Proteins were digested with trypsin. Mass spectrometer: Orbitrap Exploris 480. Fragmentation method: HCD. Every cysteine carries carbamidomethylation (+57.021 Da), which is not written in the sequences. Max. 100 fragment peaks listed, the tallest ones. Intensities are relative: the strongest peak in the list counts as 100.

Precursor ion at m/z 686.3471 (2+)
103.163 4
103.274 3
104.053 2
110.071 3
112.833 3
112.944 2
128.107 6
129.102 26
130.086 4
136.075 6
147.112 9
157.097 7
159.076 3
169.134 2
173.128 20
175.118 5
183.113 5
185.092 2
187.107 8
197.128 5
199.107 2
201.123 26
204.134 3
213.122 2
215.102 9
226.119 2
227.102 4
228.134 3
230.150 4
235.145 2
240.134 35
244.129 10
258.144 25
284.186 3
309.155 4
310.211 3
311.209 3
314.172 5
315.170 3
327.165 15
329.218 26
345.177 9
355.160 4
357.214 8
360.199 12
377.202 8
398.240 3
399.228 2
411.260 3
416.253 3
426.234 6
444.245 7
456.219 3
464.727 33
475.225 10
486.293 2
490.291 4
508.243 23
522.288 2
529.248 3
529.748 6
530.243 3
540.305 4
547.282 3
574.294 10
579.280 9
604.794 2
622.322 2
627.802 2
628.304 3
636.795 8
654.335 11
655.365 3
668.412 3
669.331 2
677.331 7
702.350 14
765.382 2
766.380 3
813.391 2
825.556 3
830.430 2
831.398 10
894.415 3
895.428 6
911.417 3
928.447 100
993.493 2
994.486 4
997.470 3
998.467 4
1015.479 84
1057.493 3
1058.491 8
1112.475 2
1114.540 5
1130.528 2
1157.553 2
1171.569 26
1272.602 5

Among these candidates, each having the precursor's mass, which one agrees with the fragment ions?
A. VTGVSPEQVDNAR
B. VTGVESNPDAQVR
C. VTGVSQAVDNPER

Selected: A, VTGVSPEQVDNAR.

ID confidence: very strong
Peak identities: int(GV-CO) = 129.102; int(GV) = 157.097; int(TG) = 159.076; a2 = 173.128; y1 = 175.118; b2-H2O = 183.113; int(SP) = 185.092; int(VS) = 187.107; int(PE-CO) = 199.107; b2 = 201.123; int(VD) = 215.102; int(GVS-H2O) = 226.119; int(PE) = 227.102; int(QV) = 228.134; a3 = 230.150; b3-H2O = 240.134; int(GVS) = 244.129; b3 = 258.144; a4 = 329.218; int(TGVS) = 345.177; int(PEQ) = 355.160; b4 = 357.214; y3 = 360.199; b5-H2O = 426.234; b5 = 444.245; y8++ = 464.727; y4 = 475.225; y9++ = 508.243; y5 = 574.294; y12-H2O++ = 627.802; y12-NH3++ = 628.304; y6 = 702.350; y7-H2O = 813.391; y7 = 831.398; y8-NH3 = 911.417; y8 = 928.447; b10-H2O = 994.486; y9-H2O = 997.470; y9-H2O iso1 = 998.467; y9 = 1015.479; y10 = 1114.540; y11 = 1171.569